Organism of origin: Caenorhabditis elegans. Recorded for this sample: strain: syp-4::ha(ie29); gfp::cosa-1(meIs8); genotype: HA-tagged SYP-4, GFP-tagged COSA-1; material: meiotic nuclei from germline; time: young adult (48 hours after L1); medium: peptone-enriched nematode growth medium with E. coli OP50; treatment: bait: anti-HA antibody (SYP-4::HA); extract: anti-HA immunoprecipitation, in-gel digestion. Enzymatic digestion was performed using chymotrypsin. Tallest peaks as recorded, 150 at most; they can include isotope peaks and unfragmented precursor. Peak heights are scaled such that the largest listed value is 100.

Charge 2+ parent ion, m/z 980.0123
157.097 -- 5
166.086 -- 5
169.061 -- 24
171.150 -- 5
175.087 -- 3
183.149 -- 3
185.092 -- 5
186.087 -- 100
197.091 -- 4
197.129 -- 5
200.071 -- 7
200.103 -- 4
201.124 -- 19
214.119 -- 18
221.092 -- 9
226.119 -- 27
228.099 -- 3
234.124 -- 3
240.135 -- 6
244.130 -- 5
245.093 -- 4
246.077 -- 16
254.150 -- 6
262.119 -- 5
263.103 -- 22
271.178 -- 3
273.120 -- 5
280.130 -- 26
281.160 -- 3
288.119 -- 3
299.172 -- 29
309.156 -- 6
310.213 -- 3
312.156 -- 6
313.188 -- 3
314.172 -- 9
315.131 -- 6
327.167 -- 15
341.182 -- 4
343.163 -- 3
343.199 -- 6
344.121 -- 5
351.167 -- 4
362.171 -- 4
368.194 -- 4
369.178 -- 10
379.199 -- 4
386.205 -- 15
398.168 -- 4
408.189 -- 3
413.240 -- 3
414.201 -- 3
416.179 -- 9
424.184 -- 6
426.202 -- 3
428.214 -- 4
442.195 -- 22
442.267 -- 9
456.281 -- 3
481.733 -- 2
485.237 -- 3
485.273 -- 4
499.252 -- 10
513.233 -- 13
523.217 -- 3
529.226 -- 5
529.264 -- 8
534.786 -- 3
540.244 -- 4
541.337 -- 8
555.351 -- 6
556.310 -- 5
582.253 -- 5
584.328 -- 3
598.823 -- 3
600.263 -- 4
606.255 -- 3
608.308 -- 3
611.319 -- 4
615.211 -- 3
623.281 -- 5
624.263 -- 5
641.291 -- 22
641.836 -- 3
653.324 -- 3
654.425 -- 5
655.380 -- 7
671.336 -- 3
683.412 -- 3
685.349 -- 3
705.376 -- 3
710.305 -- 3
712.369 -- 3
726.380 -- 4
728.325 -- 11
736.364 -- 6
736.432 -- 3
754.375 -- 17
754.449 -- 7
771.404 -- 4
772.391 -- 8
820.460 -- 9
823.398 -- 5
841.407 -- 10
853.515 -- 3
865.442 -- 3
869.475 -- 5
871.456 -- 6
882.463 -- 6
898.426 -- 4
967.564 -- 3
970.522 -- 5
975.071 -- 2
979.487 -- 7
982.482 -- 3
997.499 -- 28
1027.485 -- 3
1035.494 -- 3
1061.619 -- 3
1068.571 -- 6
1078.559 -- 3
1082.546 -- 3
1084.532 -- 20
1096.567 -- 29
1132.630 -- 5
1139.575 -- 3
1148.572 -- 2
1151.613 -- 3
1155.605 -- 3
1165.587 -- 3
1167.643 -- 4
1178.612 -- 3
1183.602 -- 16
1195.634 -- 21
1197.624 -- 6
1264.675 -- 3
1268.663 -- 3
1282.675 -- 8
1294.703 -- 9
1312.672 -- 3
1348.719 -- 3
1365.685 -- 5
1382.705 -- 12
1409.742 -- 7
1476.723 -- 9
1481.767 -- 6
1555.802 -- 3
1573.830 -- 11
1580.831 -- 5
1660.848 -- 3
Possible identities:
1. GQISPQTDAQLKDVVVNF - confident
Modifications: none
Calculated monoisotopic mass: 1958.0109 Da
Precursor error: -0.4 ppm
Backbone bonds with an ion: 13 of 17
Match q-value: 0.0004
Source protein: ATP synthase subunit alpha, mitochondrial (atp-1, Q9XXK1)
Protein positions: 515-532
Termini: one end was not made by the enzyme
Interpreted peaks:
y1: 166.09
y2: 280.13
y3: 379.20
y7: 820.46
y10: 1132.63
y12: 1348.72
y14: 1573.83
y15: 1660.85
b2: 186.09
b3: 299.17
b4: 386.21
b6: 611.32
b7: 712.37
b9: 898.43
b11: 1139.58
b13: 1382.71
b14: 1481.77
b15: 1580.83
y2-H2O: 262.12
y2-NH3: 263.10
y3-NH3: 362.17
y14-H2O: 1555.80
b2-NH3: 169.06
b3-H2O: 281.16
b4-H2O: 368.19
b4-NH3: 369.18
b13-NH3: 1365.69
a3: 271.18
internal-TDA: 288.12
internal-PQT-H2O: 309.16
internal-AQL: 313.19
internal-DVV: 314.17
internal-DAQ: 315.13
internal-PQT: 327.17
internal-KDV: 343.20
internal-DVVV: 413.24
internal-SPQT: 414.20
internal-QTDA: 416.18
internal-DAQL: 428.21
internal-PQTD: 442.20
internal-KDVV: 442.27
internal-LKDV: 456.28
internal-QLKD: 485.27
internal-PQTDA: 513.23
internal-PQTDAQ: 641.29